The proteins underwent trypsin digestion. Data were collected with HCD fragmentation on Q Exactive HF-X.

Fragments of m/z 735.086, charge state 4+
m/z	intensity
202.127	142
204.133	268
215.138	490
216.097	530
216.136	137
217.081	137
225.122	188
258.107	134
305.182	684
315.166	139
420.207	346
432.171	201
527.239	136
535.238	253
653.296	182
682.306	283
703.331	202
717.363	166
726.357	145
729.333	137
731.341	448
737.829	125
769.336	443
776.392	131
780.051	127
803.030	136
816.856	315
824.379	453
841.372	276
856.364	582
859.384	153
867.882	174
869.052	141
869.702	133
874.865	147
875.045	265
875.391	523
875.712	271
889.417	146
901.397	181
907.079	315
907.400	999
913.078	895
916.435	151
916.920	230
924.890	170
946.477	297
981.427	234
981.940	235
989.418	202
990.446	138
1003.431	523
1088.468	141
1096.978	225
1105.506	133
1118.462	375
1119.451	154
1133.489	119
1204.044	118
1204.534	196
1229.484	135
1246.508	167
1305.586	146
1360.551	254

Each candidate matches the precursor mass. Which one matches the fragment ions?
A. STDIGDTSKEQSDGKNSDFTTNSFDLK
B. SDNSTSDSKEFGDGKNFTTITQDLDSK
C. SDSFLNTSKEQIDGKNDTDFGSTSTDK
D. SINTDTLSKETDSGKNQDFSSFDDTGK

D = SINTDTLSKETDSGKNQDFSSFDDTGK. The b and y ions that match come to 0 for A, 0 for B, 1 for C and 21 for D.

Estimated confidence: very strong
Peak identities: 204.133 -> y2, 305.182 -> y3, 420.207 -> y4, 535.238 -> y5, 682.306 -> y6, 769.336 -> y7, 856.364 -> y8, 1003.431 -> y9, 1118.462 -> y10, 1246.508 -> y11, 1360.551 -> y12, 816.856 -> y15++, 924.890 -> y17++, 989.418 -> y18++, 1096.978 -> y20++, 1204.044 -> y22++, 803.030 -> y22+++, 841.372 -> y23+++, 875.045 -> y24+++, 913.078 -> y25+++, 315.166 -> b3, 1229.484 -> y11-NH3, 1088.468 -> y20-NH3++, 215.138 -> int(TL), 216.097 -> int(NT), 217.081 -> int(TD), 432.171 -> int(NTDT)